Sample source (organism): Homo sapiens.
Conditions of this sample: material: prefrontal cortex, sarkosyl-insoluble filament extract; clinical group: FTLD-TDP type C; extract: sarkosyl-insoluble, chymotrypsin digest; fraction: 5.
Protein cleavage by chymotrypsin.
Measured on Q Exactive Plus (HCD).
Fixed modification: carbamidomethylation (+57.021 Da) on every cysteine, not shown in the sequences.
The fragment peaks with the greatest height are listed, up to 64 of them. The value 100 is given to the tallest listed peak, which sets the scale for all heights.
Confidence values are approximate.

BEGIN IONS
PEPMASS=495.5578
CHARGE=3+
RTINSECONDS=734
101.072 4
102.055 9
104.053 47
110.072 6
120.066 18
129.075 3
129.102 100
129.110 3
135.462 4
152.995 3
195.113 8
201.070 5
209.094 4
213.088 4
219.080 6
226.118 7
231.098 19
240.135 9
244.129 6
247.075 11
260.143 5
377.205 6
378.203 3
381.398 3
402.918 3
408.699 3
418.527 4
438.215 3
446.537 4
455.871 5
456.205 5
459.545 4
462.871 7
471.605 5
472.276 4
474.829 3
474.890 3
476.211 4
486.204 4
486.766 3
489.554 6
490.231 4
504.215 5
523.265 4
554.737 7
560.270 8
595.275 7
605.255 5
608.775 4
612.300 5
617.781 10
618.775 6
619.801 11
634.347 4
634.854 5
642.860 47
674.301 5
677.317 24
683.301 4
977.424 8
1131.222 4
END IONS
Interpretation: MDKEKEESMKET - high
Theoretical neutral mass: 1483.6534 Da
Precursor mass error: -1.3 ppm
Matched intensity: 38%
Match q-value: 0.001
Specificity: one end was not made by the enzyme
Residues the ladder does not order: K3-E4, K5-E7
What each peak is:
- y1-H2O, 102.055
- Imm-M, 104.053
- y1, 120.066
- a2, 219.080
- y2-H2O, 231.098
- b2, 247.075
- y3, 377.205
- b4-H2O, 486.204
- p-H2O 3+, 489.554
- y4-H2O, 490.231
- b4, 504.215
- b9 2+, 554.737
- y5, 595.275
- b10 2+, 618.775
- y10 2+, 619.801
- b11-H2O 2+, 674.301
- y11 2+, 677.317
- b11 2+, 683.301
- b8, 977.424